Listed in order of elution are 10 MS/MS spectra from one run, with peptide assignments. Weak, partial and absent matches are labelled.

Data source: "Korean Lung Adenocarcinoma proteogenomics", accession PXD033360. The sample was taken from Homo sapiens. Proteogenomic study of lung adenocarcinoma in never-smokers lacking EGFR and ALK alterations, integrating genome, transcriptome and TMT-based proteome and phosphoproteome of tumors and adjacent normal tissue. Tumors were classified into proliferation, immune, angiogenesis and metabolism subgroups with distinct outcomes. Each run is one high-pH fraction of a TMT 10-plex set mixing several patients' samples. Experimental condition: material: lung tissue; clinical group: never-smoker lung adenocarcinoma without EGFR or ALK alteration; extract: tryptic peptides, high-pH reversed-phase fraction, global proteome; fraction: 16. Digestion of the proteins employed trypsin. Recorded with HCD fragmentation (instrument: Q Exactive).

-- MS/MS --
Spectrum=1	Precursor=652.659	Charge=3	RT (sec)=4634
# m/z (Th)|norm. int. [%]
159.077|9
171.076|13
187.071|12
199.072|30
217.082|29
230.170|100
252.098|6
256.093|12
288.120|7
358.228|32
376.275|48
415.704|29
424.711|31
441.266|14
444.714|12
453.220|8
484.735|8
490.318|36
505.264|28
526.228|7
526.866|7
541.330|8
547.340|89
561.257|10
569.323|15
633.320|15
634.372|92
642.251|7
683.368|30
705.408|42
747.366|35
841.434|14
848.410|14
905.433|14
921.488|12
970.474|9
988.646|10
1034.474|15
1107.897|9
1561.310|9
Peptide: [+229.1629]-QM[+15.9949]QNTGESEASGNK[+229.1629] via the M+1 peak
Match confidence: 0.99
Fragment annotation: 159.077 [internal TG], 187.071 [internal GE], 199.072 [internal ES-H2O], 217.082 [internal ES], 230.170 [cleaved tag], 288.120 [internal TGE], 358.228 [b1], 376.275 [y1], 441.266 [b2-CH4SO], 490.318 [y2], 505.264 [b2], 547.340 [y3], 569.323 [b3-CH4SO], 633.320 [b3], 634.372 [y4], 683.368 [b4-CH4SO], 705.408 [y5], 747.366 [b4], 841.434 [b6-CH4SO], 848.410 [b5], 905.433 [b6], 921.488 [y7], 970.474 [b7-CH4SO], 1034.474 [b7]

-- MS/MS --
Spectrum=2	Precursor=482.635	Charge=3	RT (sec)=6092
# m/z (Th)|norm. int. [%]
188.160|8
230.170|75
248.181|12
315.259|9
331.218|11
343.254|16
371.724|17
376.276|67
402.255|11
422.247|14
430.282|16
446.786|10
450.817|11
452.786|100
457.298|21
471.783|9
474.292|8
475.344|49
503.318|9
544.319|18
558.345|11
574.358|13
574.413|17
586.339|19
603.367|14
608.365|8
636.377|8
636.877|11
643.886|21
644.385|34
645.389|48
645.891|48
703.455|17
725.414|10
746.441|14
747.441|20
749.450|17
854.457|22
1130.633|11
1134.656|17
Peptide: [+229.1629]-LNEREVVK[+229.1629] via the M+1 peak
Match confidence: 0.99
Fragment annotation: 230.170 [cleaved tag], 315.259 [a1], 343.254 [b1], 371.724 [b4 2+], 376.276 [y1], 430.282 [y5 2+], 457.298 [b2], 475.344 [y2], 558.345 [a3], 574.413 [y3], 586.339 [b3], 703.455 [y4], 725.414 [b4-NH3], 854.457 [b5-NH3]

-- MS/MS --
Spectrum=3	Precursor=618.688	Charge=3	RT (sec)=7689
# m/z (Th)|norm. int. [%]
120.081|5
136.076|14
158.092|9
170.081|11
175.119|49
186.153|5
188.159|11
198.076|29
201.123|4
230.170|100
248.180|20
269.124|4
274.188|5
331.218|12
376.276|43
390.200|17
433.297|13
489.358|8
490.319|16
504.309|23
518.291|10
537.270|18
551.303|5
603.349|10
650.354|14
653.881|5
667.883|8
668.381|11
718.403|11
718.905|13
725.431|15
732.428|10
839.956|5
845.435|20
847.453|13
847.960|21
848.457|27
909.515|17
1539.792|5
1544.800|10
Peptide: [+229.1629]-C[+57.0215]FIK[+229.1629]PTETLER via the M+2 peak
Match confidence: 0.99
Fragment annotation: 120.081 [immonium F], 158.092 [y1-NH3], 175.119 [y1], 230.170 [cleaved tag], 390.200 [b1], 504.309 [b4 2+], 518.291 [y4], 537.270 [b2], 650.354 [b3], 667.883 [b7 2+], 668.381 [b7 2+ M+1], 718.403 [b8 2+], 718.905 [b8 2+ M+1], 845.435 [y7]

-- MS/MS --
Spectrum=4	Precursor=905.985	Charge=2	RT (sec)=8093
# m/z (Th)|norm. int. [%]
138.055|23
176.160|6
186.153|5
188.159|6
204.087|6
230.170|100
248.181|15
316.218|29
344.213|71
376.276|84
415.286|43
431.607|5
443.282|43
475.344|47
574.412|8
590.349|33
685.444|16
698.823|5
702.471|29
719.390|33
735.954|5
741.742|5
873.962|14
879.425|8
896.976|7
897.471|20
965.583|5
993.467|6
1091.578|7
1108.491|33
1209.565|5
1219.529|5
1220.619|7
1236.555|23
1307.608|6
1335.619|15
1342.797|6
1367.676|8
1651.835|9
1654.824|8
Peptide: [+229.1629]-NVFEC[+57.0215]NDQVVK[+229.1629] via the M+1 peak
Match confidence: 0.99
Fragment annotation: 230.170 [cleaved tag], 316.218 [a1], 344.213 [b1], 376.276 [y1], 415.286 [a2], 443.282 [b2], 475.344 [y2], 574.412 [y3], 590.349 [b3], 685.444 [y4-NH3], 702.471 [y4], 719.390 [b4], 879.425 [b5], 896.976 [prec-NH3 2+], 897.471 [prec-NH3 2+ M+1], 993.467 [b6], 1091.578 [y7], 1108.491 [b7], 1219.529 [b8-NH3], 1220.619 [y8], 1236.555 [b8], 1335.619 [b9], 1367.676 [y9]

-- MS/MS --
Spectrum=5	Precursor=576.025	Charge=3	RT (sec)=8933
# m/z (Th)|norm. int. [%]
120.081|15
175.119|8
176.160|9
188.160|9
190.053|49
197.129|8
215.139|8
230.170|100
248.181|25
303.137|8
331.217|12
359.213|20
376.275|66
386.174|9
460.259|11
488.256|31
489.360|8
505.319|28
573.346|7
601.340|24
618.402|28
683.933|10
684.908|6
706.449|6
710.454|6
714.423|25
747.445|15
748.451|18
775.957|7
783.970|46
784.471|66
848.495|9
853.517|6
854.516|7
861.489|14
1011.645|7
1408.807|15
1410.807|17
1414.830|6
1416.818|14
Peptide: [+229.1629]-EELLFMK[+229.1629]K[+229.1629] via the M+1 peak
Match confidence: 0.99
Fragment annotation: 120.081 [immonium F], 230.170 [cleaved tag], 331.217 [a1], 359.213 [b1], 376.275 [y1], 460.259 [a2], 488.256 [b2], 573.346 [a3], 601.340 [b3], 683.933 [y7 2+], 714.423 [b4], 861.489 [b5], 1011.645 [y4]

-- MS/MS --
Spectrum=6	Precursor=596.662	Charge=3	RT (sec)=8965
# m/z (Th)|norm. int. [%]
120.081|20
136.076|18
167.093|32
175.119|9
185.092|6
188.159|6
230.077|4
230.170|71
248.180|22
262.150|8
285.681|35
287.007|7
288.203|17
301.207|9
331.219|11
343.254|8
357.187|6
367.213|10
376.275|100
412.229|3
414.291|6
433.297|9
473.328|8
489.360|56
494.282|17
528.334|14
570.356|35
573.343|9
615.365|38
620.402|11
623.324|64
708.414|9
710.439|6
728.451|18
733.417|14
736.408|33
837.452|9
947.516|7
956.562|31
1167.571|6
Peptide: [+229.1629]-TYELTTDNMLK[+229.1629] via the M+1 peak
Match confidence: 0.99
Fragment annotation: 136.076 [immonium Y], 230.077 [internal DN], 230.170 [cleaved tag], 331.219 [b1], 376.275 [y1], 489.360 [y2], 494.282 [b2], 620.402 [y3], 623.324 [b3], 708.414 [a4], 736.408 [b4], 837.452 [b5], 1167.571 [b8]

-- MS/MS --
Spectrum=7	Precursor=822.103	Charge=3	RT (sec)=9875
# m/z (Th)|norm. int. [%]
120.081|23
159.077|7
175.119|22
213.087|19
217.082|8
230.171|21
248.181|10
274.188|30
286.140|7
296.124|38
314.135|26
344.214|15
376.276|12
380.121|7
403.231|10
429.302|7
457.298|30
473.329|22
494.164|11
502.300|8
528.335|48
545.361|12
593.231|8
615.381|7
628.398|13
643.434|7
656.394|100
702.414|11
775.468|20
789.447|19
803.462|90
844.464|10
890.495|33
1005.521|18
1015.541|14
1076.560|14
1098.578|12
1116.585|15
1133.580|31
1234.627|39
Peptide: [+229.1629]-NLAQFPDTITGADTSSLVEVR via the M+1 peak
Match confidence: 0.99
Fragment annotation: 120.081 [immonium F], 159.077 [internal TG], 175.119 [y1], 213.087 [internal PD], 217.082 [internal DT], 230.171 [cleaved tag], 274.188 [y2], 296.124 [internal PDT-H2O], 314.135 [internal PDT], 344.214 [b1], 403.231 [y3], 429.302 [a2], 457.298 [b2], 502.300 [y4], 528.335 [b3], 615.381 [y5], 628.398 [a4], 656.394 [b4], 702.414 [y6], 775.468 [a5], 789.447 [y7], 803.462 [b5], 890.495 [y8], 1005.521 [y9], 1015.541 [b7], 1076.560 [y10], 1098.578 [b8-H2O], 1116.585 [b8], 1133.580 [y11], 1234.627 [y12]

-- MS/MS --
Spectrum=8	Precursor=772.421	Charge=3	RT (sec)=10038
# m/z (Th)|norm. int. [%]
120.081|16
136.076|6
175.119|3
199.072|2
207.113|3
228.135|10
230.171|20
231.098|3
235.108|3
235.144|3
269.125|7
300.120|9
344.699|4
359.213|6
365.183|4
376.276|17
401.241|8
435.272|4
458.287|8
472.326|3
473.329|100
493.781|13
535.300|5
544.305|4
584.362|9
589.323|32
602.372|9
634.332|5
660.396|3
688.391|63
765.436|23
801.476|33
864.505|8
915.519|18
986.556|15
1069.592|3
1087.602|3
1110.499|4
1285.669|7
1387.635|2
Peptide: [+229.1629]-EVMVLNATESFVYEPK[+229.1629] via the M+1 peak
Match confidence: 0.99
Fragment annotation: 120.081 [immonium F], 136.076 [immonium Y], 207.113 [internal SF-CO], 228.135 [internal LN], 230.171 [cleaved tag], 231.098 [internal TE], 235.108 [internal SF], 359.213 [b1], 376.276 [y1], 473.329 [y2], 584.362 [y3-H2O], 589.323 [b3], 602.372 [y3], 660.396 [a4], 688.391 [b4], 765.436 [y4], 801.476 [b5], 864.505 [y5], 915.519 [b6], 986.556 [b7], 1069.592 [b8-H2O], 1087.602 [b8], 1285.669 [b10-H2O]

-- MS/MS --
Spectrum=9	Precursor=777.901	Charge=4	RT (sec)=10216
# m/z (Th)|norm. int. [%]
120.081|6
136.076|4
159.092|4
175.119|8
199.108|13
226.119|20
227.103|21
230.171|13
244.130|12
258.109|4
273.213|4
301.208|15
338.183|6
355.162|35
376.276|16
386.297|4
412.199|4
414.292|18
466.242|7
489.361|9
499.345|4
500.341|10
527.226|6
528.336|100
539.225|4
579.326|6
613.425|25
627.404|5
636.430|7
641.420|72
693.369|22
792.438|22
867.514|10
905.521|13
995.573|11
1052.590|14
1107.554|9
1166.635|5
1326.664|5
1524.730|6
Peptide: [+229.1629]-ALNIPEQLPQWDM[+15.9949]C[+57.0215]NFLVNLQYR via the M+1 peak
Match confidence: 0.70
Also possible: [+229.1629]-ALNIPEQLP[+15.9949]QWDMC[+57.0215]NFLVNLQYR via the M+1 peak (0.15); [+229.1629]-ALNIPEQLPQW[+15.9949]DMC[+57.0215]NFLVNLQYR via the M+1 peak (0.10)
The doubt is over which residue is modified.
Fragment annotation, taking the likeliest candidate: 120.081 [immonium F], 136.076 [immonium Y], 159.092 [immonium W], 175.119 [y1], 199.108 [internal PE-CO], 226.119 [internal PQ], 227.103 [internal PE], 230.171 [cleaved tag], 258.109 [internal EQ], 273.213 [a1], 301.208 [b1], 338.183 [y2], 355.162 [internal PEQ], 386.297 [a2], 412.199 [internal PQW], 414.292 [b2], 466.242 [y3], 500.341 [a3], 527.226 [internal PQWD], 528.336 [b3], 579.326 [y4], 613.425 [a4], 641.420 [b4], 693.369 [y5], 792.438 [y6], 867.514 [b6], 905.521 [y7], 995.573 [b7], 1052.590 [y8], 1166.635 [y9], 1326.664 [y10], 1524.730 [y12-CH4SO]

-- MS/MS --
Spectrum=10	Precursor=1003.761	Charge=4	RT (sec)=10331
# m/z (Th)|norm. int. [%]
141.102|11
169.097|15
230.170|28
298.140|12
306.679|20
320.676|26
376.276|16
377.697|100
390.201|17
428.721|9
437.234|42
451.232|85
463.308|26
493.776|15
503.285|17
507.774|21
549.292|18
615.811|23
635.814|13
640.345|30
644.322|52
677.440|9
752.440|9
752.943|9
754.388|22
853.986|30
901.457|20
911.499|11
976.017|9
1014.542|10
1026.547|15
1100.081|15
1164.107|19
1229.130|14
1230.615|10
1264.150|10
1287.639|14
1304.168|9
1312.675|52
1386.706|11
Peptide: [+229.1629]-C[+57.0215]LHNFLTDGVPAEGAFTEDFQGLRAEVETISK[+229.1629] via the M+2 peak
Match confidence: 0.99
Fragment annotation: 141.102 [internal PA-CO], 169.097 [internal PA], 230.170 [cleaved tag], 298.140 [internal PAE], 320.676 [b3 2+], 376.276 [y1], 377.697 [b4 2+], 390.201 [b1], 451.232 [b5 2+], 463.308 [y2], 503.285 [b2], 507.774 [b6 2+], 549.292 [b7-H2O 2+], 615.811 [b8 2+], 635.814 [b9-NH3 2+], 640.345 [b3], 644.322 [b9 2+], 677.440 [y4], 754.388 [b4], 853.986 [y13 2+], 901.457 [b5], 911.499 [y14 2+], 976.017 [y15 2+], 1014.542 [b6], 1026.547 [y16 2+], 1100.081 [y17 2+], 1164.107 [y19 2+], 1230.615 [b8], 1264.150 [y21 2+], 1287.639 [b9], 1304.168 [y22-NH3 2+], 1312.675 [y22 2+], 1386.706 [b10]